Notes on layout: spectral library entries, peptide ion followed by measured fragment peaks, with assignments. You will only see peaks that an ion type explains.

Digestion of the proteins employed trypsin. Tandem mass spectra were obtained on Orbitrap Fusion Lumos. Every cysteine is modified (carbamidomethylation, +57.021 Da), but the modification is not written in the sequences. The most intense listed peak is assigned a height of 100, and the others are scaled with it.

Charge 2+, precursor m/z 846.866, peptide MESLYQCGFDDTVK
x=104.053 y=30 = imm. M
x=129.102 y=7 = y1-H2O
x=130.086 y=10 = y1-NH3
x=136.076 y=48 = imm. Y
x=147.113 y=18 = y1
x=173.128 y=25 = int(SL-CO)
x=199.072 y=10 = int(ES-H2O)
x=201.123 y=14 = int(SL)
x=217.081 y=11 = int(ES)
x=218.059 y=5 = int(CG)
x=233.095 y=56 = a2
x=246.180 y=13 = y2
x=261.090 y=100 = b2
x=292.129 y=27 = int(YQ)
x=320.127 y=6 = a3
x=330.111 y=94 = b3-H2O
x=347.228 y=25 = y3
x=348.122 y=84 = b3
x=364.187 y=9 = int(SLY)
x=365.129 y=6 = int(CGF)
x=435.149 y=6 = int(GFDD)
x=443.196 y=20 = b4-H2O
x=452.156 y=6 = int(YQC)
x=462.255 y=35 = y4
x=480.155 y=11 = int(CGFD)
x=577.279 y=29 = y5
x=724.351 y=15 = y6
x=781.371 y=65 = y7
x=923.384 y=8 = y8-H2O
x=924.372 y=20 = y8-NH3
x=941.401 y=98 = y8
x=1051.447 y=26 = y9-H2O
x=1052.432 y=77 = y9-NH3
x=1069.456 y=39 = y9
x=1232.521 y=93 = y10
x=1345.603 y=17 = y11
x=1432.645 y=17 = y12
Posterior probability: 99%

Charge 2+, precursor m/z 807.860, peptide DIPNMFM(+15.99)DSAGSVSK
x=120.081 y=6 = imm. F
x=129.102 y=13 = y1-H2O
x=130.086 y=6 = y1-NH3
x=147.112 y=14 = y1
x=184.108 y=13 = int(PN-CO)
x=201.123 y=59 = a2
x=212.103 y=100 = int(PN)
x=216.134 y=8 = y2-H2O
x=218.096 y=4 = int(NM-CO)
x=234.145 y=39 = y2
x=246.091 y=4 = int(NM)
x=263.069 y=3 = int(M(+15.99)D)
x=333.214 y=12 = y3
x=343.142 y=40 = int(PNM)
x=393.158 y=2 = int(NMF)
x=410.139 y=7 = int(FM(+15.99)D)
x=420.244 y=9 = y4
x=477.267 y=24 = y5
x=490.214 y=6 = int(PNMF)
x=548.303 y=14 = y6
x=617.322 y=3 = y7-H2O
x=635.338 y=27 = y7
x=750.361 y=33 = y8
x=833.396 y=33 = y9-CH4SO
x=897.398 y=35 = y9
x=980.467 y=40 = y10-CH4SO
x=1026.460 y=3 = y10-H2O
x=1044.462 y=44 = y10
x=1111.508 y=25 = y11-CH4SO
x=1175.500 y=25 = y11
x=1225.547 y=17 = y12-CH4SO
x=1289.543 y=18 = y12
x=1322.601 y=20 = y13-CH4SO
x=1369.577 y=11 = y13-NH3
x=1386.600 y=66 = y13
Posterior probability: 99%

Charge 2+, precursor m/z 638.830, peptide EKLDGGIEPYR
x=102.054 y=2 = a1
x=136.076 y=3 = imm. Y
x=158.092 y=2 = y1-NH3
x=175.119 y=11 = y1
x=201.123 y=6 = int(LD-CO)
x=229.118 y=3 = int(LD)
x=233.128 y=3 = int(PY-CO)
x=240.134 y=53 = b2-H2O
x=258.144 y=11 = b2
x=261.122 y=2 = int(PY)
x=321.155 y=2 = y2-NH3
x=353.218 y=14 = b3-H2O
x=371.229 y=21 = b3
x=418.208 y=18 = y3-NH3
x=435.234 y=41 = y3
x=468.245 y=7 = b4-H2O
x=486.257 y=5 = b4
x=564.278 y=19 = y4
x=677.361 y=8 = y5
x=713.384 y=2 = b7
x=734.382 y=13 = y6
x=791.402 y=87 = y7
x=824.412 y=2 = b8-H2O
x=888.412 y=6 = y8-H2O
x=906.429 y=100 = y8
x=1001.502 y=3 = y9-H2O
x=1019.513 y=99 = y9
x=1147.609 y=16 = y10
Posterior probability: 99%